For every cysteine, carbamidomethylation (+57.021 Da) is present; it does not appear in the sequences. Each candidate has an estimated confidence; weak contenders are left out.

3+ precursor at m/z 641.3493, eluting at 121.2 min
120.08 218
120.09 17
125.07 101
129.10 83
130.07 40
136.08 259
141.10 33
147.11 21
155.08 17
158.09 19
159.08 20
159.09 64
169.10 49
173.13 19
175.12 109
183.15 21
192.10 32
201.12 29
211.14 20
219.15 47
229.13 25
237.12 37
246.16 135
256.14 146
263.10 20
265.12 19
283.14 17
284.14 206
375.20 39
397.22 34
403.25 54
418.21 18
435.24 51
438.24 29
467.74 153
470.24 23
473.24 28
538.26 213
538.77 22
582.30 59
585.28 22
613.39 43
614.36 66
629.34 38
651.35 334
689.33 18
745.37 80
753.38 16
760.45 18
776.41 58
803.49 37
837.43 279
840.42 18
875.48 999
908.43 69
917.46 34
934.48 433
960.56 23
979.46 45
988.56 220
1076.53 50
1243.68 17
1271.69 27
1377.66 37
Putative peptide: VFRPLFDIPWLYEAR
Reliability: 99%
Modified residues: none; Molecular formula: C95H136N22O21; Precursor error: +0.5 ppm; Intensity explained: 77%; Bond coverage: 11 of 14; Observed mass: 1921.026 Da
Assignments:
- 875.48: b7
- 934.48: y7
- 651.35: y5
- 837.43: y6
- 136.08: imm(Y)
- 988.56: b8
- 120.08: imm(F)
- 538.26: y4
- 284.14: internal PW
- 467.74: y7++
- 256.14: internal PW-CO
- 246.16: y2
- 175.12: y1
- 159.09: imm(W)
- 403.25: b3
- 219.15: a2
- 613.39: b5
- 375.20: y3
- 397.22: internal IPW
- 438.24: b7++
- 473.24: internal PLFD
- 1271.69: b10
- 229.13: y2-NH3
- 960.56: a8
- 183.15: internal PL-CO
- 263.10: internal FD
- 211.14: internal PL
- 158.09: y1-NH3
- 760.45: b6
- 689.33: internal PWLYE

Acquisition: Protease: trypsin. Source instrument: Q Exactive HF.